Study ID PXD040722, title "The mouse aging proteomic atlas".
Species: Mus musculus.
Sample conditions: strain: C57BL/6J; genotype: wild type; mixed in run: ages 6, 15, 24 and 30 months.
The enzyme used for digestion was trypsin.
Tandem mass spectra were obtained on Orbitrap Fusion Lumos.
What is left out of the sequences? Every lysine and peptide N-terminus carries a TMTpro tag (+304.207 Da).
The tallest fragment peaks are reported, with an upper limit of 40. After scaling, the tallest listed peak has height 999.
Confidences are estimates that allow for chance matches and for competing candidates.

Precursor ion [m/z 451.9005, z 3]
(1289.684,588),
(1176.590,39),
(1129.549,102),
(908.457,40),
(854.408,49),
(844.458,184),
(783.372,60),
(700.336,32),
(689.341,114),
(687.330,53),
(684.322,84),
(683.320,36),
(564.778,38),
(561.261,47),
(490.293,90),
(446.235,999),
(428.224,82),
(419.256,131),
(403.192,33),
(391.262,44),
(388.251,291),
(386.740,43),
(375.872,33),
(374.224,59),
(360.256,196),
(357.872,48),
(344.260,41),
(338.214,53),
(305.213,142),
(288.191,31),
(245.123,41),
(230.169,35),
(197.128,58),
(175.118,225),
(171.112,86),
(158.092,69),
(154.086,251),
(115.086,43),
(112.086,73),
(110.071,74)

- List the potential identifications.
  NAM[+15.9949]RDPSSR
ID confidence: 99%
Next best: none

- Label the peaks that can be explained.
  112.086: R-NH3 immonium; 158.092: y1-NH3; 175.118: y1; 245.123: y2-NH3; 305.213: whole tag; 391.262: a1; 419.256: b1; 428.224: y4-H2O; 446.235: y4; 490.293: b2; 561.261: y5; 700.336: y6-NH3; 844.458: b5-CH4SO; 908.457: b5

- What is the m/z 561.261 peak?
  m/z 561.261 corresponds to y5, i.e. the last 5 residues (DPSSR), charge 1+.

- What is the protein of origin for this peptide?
  Meprin A subunit alpha (Mep1a, P28825), residues 65 to 73.